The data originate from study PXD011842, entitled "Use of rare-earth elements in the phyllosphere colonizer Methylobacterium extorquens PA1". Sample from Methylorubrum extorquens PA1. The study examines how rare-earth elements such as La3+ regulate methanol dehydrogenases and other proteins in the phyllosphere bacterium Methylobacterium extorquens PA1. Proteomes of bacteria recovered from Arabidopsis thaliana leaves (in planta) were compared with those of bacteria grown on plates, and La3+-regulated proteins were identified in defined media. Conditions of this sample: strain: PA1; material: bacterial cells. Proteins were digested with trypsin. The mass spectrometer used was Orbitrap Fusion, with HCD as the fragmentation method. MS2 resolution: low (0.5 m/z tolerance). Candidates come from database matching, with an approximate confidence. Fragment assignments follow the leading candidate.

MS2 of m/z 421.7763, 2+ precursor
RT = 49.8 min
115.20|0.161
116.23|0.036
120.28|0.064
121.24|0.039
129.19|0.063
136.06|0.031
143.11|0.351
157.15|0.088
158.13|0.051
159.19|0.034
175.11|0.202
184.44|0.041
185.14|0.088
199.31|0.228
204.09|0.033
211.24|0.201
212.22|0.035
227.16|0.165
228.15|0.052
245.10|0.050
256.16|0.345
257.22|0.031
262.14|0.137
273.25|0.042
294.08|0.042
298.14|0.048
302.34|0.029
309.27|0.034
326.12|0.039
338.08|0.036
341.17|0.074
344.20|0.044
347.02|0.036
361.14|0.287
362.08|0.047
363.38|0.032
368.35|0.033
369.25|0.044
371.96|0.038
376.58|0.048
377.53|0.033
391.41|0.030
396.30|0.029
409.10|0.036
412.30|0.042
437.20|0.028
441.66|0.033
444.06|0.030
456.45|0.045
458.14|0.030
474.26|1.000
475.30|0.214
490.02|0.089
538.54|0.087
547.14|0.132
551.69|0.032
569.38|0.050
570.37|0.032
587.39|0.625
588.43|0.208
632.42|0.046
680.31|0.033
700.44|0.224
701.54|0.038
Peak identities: y1 +R 175.11 | y2 +S 262.14 | y3 +V 361.14 | y4 +L 474.26 | y5 +L 587.39 | y6 +L 700.44 | b2 +AA 143.11 | b3 +L 256.16 | b4 +L 369.25 | y1-H2O 157.15 | y2-NH3 245.10 | y3-NH3 344.20 | y5-H2O 569.38 | a2 115.20 | y3 isotope 362.08 | y4 isotope 475.30 | y5 isotope 588.43 | y6 isotope 701.54
Leading candidate: AALLLVSR (99%)
Mods: none
Elemental formula: C38H71N11O10
Calculated mass: 841.5385 Da
Error: -0.6 ppm
Share of listed intensity explained: 62%
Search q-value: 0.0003
Protein: Molybdate ABC transporter substrate-binding protein (modA, A0AAX3WEB8)
Position in protein: 183-190
Species: Methylorubrum extorquens
Order not fixed by the main ion series: none